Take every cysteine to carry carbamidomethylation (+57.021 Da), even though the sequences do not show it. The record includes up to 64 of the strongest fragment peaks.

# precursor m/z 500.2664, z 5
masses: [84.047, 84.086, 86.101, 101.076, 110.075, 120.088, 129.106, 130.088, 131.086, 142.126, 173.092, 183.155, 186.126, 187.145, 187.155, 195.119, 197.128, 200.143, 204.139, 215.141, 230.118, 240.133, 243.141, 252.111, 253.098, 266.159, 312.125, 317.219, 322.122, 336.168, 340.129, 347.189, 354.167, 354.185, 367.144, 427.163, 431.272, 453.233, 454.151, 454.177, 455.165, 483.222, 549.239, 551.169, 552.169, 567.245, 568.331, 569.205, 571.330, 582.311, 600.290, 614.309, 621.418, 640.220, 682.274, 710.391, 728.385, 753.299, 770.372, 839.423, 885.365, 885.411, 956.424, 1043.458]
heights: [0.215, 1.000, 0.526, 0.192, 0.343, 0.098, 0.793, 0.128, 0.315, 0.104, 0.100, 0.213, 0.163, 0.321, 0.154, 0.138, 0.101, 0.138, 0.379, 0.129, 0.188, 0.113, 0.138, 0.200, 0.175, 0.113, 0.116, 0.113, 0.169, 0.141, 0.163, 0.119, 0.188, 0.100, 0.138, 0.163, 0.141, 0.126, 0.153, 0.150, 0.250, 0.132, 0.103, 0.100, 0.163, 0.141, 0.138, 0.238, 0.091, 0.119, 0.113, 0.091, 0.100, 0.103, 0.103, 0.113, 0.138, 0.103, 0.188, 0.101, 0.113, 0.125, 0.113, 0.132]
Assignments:
ion	m/z
y3 +IGK	317.219
y5 +HN	568.331
y7 +SD	770.372
y8 +N(deam)	885.411
y9 +A	956.424
y10 +S	1043.458
b7	728.385
y1-NH3	130.088
b6-NH3	582.311
b7-H2O	710.391
Candidates:
1. KVGGKEEITQVATISAN(deam)SDHNIGK (fair, 65%)
2. other (speculative, 35%)

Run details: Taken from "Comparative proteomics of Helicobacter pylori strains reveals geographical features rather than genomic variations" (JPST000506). The sample: organism: Helicobacter pylori. Protease for the digest: trypsin.